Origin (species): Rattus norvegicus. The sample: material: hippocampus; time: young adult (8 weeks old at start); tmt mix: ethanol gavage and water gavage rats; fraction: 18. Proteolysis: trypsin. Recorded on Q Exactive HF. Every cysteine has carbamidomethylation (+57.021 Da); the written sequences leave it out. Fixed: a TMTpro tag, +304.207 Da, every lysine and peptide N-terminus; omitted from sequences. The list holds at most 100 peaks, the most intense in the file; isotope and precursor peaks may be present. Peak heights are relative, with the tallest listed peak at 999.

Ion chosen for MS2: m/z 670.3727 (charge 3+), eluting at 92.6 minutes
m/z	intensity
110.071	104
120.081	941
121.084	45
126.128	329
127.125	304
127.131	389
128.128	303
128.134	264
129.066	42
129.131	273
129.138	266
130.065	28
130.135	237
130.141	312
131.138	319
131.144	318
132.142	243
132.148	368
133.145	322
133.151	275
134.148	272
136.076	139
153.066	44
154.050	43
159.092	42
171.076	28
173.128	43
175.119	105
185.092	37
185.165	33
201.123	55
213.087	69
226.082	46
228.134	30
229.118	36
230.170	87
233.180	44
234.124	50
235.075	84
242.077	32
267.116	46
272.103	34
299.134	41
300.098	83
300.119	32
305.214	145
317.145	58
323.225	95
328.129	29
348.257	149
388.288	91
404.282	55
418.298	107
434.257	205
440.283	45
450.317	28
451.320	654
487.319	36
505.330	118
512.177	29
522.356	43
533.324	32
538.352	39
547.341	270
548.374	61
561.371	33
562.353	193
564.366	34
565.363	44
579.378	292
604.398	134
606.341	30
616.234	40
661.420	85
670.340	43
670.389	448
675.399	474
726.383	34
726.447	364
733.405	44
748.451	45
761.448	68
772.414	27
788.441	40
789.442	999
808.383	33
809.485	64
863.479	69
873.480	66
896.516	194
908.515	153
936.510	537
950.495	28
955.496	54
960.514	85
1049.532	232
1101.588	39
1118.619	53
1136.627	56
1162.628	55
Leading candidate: ELQNFLSM[+15.9949]FQK (very strong, 99%)
Molecular formula: C79[13C]14H147N17[15N]4O25S; Error: +0.7 ppm; Matched intensity: 74%; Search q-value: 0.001; Observed mass: 2008.096 Da; Residues the ladder does not order: none
Ion assignments:
- 120.081: Imm-F
- 121.084: Imm-F isotope
- 126.128: tag reporter
- 127.125: tag reporter
- 127.131: tag reporter
- 128.128: tag reporter
- 128.134: tag reporter
- 129.131: tag reporter
- 129.138: tag reporter
- 130.135: tag reporter
- 130.141: tag reporter
- 131.138: tag reporter
- 131.144: tag reporter
- 132.142: tag reporter
- 132.148: tag reporter
- 133.145: tag reporter
- 133.151: tag reporter
- 134.148: tag reporter
- 173.128: int LS-CO
- 201.123: int LS
- 235.075: int SM[+15.9949]
- 305.214: whole tag
- 434.257: b1
- 451.320: y1
- 547.341: b2
- 561.371: y2-H2O
- 562.353: y2-NH3
- 579.378: y2
- 675.399: b3
- 726.447: y3
- 761.448: a4
- 772.414: b4-NH3
- 789.442: b4
- 809.485: y4-CH4SO
- 873.480: y4
- 896.516: y5-CH4SO
- 908.515: a5
- 936.510: b5
- 960.514: y5
- 1118.619: b7-H2O
- 1136.627: b7